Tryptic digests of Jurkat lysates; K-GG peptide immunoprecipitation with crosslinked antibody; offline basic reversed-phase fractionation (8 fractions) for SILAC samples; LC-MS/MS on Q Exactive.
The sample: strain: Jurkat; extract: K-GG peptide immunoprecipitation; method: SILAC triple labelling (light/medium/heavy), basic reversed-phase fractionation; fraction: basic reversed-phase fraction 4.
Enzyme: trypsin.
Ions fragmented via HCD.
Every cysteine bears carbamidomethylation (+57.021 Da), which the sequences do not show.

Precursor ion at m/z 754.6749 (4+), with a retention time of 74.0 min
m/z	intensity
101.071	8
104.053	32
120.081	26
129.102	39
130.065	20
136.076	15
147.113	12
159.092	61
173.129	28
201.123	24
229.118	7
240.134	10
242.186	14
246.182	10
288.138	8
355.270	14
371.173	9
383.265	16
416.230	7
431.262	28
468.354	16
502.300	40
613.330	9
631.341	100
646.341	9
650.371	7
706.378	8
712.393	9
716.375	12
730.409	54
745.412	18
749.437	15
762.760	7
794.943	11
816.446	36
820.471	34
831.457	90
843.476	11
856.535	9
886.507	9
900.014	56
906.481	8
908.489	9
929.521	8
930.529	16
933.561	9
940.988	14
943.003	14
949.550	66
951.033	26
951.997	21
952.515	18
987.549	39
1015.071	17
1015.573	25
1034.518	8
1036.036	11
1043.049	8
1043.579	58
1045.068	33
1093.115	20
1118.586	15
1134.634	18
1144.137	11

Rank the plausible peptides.
IKILPQYIFNSRDPIVMGVTVEAGQVK (confidence 99%)

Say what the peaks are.
631.34: y6, 831.46: y8, 949.55: b16^2, 1043.58: b18^2, 900.01: b15^2, 730.41: y7, 502.30: y5, 987.55: y10, 129.10: y1-18, 104.05: imm. M, 173.13: int(VT-28), 431.26: y4, 120.08: imm. F, 1015.57: b17^2 M+1, 201.12: int(VT), 1093.12: b19^2, 1134.63: b20-18^2, 1015.07: b17^2, 930.53: y9, 468.35: b4, 136.08: imm. Y, 1118.59: y11, 355.27: b3, 242.19: b2, 147.11: y1, 843.48: b14^2, 794.94: b13^2, 246.18: y2, 712.39: y7-18, 856.54: b7, 613.33: y6-18, 288.14: int(VMG), 101.07: imm. Q, 650.37: b11-18^2, 416.23: y8^2, 762.76: b20^3, 229.12: int(VE)

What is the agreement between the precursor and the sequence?
Referenced to the computed m/z of 754.6730, the error is +2.6 ppm.

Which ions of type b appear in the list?
b2, b3, b4, b7, b13, b14, b15, b16, b17, b18, b19 and b20.

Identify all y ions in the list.
y1, y2, y4, y5, y6, y7, y8, y9, y10 and y11.

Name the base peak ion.
The annotation at m/z 631.341 is y6, which stands for the last 6 residues (EAGQVK), charge 1+.